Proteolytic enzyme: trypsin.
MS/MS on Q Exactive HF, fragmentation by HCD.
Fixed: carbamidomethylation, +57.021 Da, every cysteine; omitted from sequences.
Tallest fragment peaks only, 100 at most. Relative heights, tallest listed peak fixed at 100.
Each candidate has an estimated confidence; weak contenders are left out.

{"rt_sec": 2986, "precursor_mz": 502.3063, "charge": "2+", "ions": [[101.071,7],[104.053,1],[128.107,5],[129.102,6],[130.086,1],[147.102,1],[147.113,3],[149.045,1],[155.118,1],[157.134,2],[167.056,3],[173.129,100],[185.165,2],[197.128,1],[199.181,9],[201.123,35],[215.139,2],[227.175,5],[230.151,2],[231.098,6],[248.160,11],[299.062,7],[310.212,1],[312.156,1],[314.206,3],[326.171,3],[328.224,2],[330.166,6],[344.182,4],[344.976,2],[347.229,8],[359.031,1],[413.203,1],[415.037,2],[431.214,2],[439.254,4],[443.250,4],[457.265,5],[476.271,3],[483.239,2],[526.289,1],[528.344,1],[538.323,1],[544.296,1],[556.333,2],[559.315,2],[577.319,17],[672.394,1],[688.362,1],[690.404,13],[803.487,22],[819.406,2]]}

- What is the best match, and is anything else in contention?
  TVIITEVTK (confidence 0.99)

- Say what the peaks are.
  147.113 [y1]; 248.160 [y2]; 347.229 [y3]; 476.271 [y4]; 577.319 [y5]; 690.404 [y6]; 803.487 [y7]; 201.123 [b2]; 314.206 [b3]; 528.344 [b5]; 129.102 [y1-H2O]; 130.086 [y1-NH3]; 230.151 [y2-H2O]; 672.394 [y6-H2O]; 173.129 [a2]; 197.128 [int IT-H2O]; 199.181 [int II-CO]; 215.139 [int IT]; 227.175 [int II]; 231.098 [int TE]; 310.212 [int IIT-H2O]; 312.156 [int TEV-H2O]; 326.171 [int ITE-H2O]; 328.224 [int IIT]; 330.166 [int TEV]; 344.182 [int ITE]; 431.214 [int TEVT]; 443.250 [int ITEV]; 457.265 [int IITE]

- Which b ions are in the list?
  b2, b3 and b5.

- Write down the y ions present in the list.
  y1, y2, y3, y4, y5, y6 and y7.

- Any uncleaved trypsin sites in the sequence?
  No.